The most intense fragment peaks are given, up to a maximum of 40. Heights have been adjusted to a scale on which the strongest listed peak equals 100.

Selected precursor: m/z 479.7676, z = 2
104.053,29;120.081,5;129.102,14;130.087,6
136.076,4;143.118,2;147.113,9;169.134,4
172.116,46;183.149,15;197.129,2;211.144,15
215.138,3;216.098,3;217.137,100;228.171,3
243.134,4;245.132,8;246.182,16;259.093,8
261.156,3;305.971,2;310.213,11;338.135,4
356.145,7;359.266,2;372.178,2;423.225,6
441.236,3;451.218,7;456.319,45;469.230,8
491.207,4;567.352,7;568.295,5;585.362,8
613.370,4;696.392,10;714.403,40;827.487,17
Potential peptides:
1) MIEEPIVK	0.99
Molecular formula: C43H75N9O13S
Calculated monoisotopic mass: 957.5205 Da
Cleavages seen: 7 of 7
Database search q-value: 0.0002
Source protein: Elongation factor 4 (lepA, Q182F4)
Position in protein: 402-409
Organism: Clostridioides difficile
Observed mass: 957.521 Da
Peak identities: a2 at 217.137, y4 at 456.319, y6 at 714.403, M immonium at 104.053, y7 at 827.487, y2 at 246.182, internal PI-CO at 183.149, internal PI at 211.144, y1-H2O at 129.102, internal PIV at 310.213, y6-H2O at 696.392, y1 at 147.113, internal IEEP at 469.230, y5 at 585.362, b2 at 245.132, internal EE at 259.093, y5-H2O at 567.352, internal EEP at 356.145, y1-NH3 at 130.087, internal IE at 243.134, internal EEP-H2O at 338.135, internal IE-CO at 215.138, y2-H2O at 228.171, y3 at 359.266, internal IEE at 372.178

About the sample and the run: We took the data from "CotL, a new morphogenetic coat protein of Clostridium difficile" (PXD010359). Sample from Clostridioides difficile 630. Sample conditions: strain: 630; material: spores; extract: total spore proteins, urea 8 M. The peptides result from digestion with trypsin. Instrument: Q Exactive HF; fragmentation: HCD.